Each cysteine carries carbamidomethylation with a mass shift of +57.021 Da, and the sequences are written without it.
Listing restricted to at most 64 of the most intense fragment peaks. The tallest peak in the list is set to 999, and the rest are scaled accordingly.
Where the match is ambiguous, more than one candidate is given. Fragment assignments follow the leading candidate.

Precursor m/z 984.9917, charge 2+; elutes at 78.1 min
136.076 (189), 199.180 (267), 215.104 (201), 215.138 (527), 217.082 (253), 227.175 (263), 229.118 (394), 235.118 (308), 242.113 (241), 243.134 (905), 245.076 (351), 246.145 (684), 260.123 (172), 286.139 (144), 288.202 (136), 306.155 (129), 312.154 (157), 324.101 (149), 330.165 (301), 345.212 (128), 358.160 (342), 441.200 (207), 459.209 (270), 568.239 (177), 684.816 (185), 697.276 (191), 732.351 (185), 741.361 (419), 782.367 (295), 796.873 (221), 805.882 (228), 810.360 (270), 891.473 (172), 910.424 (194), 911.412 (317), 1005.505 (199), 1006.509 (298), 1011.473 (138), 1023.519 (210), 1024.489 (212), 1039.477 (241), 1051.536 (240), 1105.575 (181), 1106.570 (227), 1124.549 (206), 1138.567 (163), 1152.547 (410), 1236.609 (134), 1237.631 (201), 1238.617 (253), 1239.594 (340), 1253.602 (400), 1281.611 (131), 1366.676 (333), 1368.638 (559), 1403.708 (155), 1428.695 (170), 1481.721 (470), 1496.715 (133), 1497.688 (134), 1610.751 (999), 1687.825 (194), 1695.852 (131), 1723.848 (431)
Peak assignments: 199.18 (LL-CO internal), 215.14 (a2), 217.08 (ES internal), 227.18 (LL internal), 229.12 (y2-NH3), 243.13 (b2), 245.08 (DE internal), 246.15 (y2), 312.15 (b3-H2O), 330.17 (b3), 358.16 (LDE internal), 441.20 (b4-H2O), 459.21 (b4), 732.35 (b13-H2O++), 741.36 (b13++), 796.87 (b14-H2O++), 805.88 (b14++), 1051.54 (b9), 1138.57 (b10), 1253.60 (b11), 1366.68 (b12), 1481.72 (b13), 1610.75 (b14), 1695.85 (a15), 1723.85 (b15)
Candidate: LESELQTLHSDLDELLN
Confidence: near certain, 99%
Modifications: none | Calculated mass: 1967.9688 Da | Mass error: +0.0 ppm | Intensity explained: 52% | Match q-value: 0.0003

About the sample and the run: Species sampled: Drosophila melanogaster. The sample: material: flight muscle. Proteins were subjected to digestion with trypsin. The spectra come from Q Exactive HF, and fragmentation was by HCD.